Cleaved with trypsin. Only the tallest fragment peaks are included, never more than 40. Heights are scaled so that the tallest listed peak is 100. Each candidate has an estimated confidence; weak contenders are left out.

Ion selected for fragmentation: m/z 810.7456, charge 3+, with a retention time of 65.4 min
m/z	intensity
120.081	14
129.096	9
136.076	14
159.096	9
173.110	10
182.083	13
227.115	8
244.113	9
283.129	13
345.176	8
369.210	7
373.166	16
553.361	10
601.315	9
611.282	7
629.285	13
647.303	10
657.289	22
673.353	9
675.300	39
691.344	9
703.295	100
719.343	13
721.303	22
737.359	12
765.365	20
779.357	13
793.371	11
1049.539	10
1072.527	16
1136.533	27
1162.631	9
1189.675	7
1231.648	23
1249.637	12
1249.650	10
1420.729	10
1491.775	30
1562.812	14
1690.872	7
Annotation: [(182.083, "y1 +Y"), (283.129, "y2 +T"), (1049.539, "b10"), (1162.631, "b11 +L"), (1249.650, "b12 +S"), (1491.775, "b14 +LE"), (1562.812, "b15 +A"), (1690.872, "b17 +AG"), (779.357, "y7-H2O"), (1231.648, "b12-H2O"), (120.081, "immonium F"), (136.076, "immonium Y")]
Candidate: APEALFHPSVLSLEAAGIDQTTY
How sure: probable
Calculated monoisotopic mass: 2429.2115 Da
Intensity explained: 27%
Backbone bonds with an ion: 8 of 22
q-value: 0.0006
Observed mass: 2429.215 Da
Termini: one end was not made by the enzyme
Residues whose order the peaks leave open: A1-V10, L13-E14, A16-G17, I18-T21